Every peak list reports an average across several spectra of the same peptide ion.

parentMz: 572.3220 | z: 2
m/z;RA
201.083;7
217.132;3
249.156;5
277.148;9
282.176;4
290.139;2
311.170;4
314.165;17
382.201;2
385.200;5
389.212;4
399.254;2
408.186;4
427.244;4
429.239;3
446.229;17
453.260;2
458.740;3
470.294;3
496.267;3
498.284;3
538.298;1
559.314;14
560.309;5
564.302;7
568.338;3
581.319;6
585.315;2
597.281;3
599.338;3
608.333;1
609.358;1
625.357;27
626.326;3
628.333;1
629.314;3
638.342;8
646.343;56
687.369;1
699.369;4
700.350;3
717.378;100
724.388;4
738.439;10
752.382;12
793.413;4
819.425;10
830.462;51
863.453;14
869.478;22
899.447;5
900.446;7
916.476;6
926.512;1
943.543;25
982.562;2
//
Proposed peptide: AELLASLGVDR
Reliability: high
Modifications: none | Elemental formula: C49H86N14O17 | Theoretical neutral mass: 1142.6295 Da | Explained intensity: 62% | Cleavages seen: 8 of 10 | Order not fixed by the main ion series: A1-E2, D10-R11
Peak labels: 201.08: b2, 290.14: y2, 314.17: b3, 385.20: internal LGVD, 389.21: y3, 399.25: a4, 427.24: b4, 446.23: y4, 470.29: a5, 498.28: b5, 559.31: y5, 560.31: y5 isotope, 585.32: b6, 628.33: y6-18, 629.31: y6-17, 646.34: y6, 699.37: y7-18, 700.35: y7-17, 717.38: y7, 830.46: y8, 926.51: y9-17, 943.54: y9

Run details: Material from Zea mays was analysed. The peptide ions were fragmented by CID.